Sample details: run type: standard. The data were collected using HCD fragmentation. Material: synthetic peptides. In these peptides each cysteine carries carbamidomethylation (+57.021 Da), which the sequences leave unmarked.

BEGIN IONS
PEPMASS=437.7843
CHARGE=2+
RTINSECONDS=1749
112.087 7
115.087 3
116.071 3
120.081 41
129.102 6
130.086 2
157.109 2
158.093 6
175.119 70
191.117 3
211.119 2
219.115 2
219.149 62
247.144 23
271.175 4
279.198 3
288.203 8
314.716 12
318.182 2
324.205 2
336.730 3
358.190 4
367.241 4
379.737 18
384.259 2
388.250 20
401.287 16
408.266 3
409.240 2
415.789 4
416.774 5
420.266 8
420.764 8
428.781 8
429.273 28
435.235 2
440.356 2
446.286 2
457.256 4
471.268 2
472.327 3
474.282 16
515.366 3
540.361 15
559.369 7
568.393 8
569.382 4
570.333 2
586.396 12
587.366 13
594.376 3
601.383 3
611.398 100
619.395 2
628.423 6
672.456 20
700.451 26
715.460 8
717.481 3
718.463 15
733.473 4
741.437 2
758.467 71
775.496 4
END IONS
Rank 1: VFARILR [almost certain, 99%]
PTMs: none; Backbone bonds with an ion: 6 of 6; Residues the ladder does not order: none
Identified fragments:
| m/z | ion |
|---|---|
| 611.398 | y5-NH3 |
| 758.467 | y6-NH3 |
| 175.119 | y1 |
| 219.149 | a2 |
| 120.081 | imm(F) |
| 429.273 | precursor-NH3++ |
| 700.451 | b6 |
| 247.144 | b2 |
| 388.250 | y6++ |
| 672.456 | a6 |
| 379.737 | y6-NH3++ |
| 474.282 | b4 |
| 401.287 | y3 |
| 540.361 | y4-NH3 |
| 587.366 | b5 |
| 314.716 | y5++ |
| 428.781 | precursor-H2O++ |
| 288.203 | y2 |
| 112.087 | imm(R-NH3) |
| 559.369 | a5 |
| 628.423 | y5 |
| 158.093 | y1-NH3 |
| 271.175 | y2-NH3 |
| 457.256 | b4-NH3 |
| 775.496 | y6 |
| 191.117 | int FA-CO |
| 279.198 | y4++ |
| 219.115 | int FA |
| 318.182 | b3 |
| 446.286 | a4 |
| 157.109 | y1-H2O |
| 384.259 | y3-NH3 |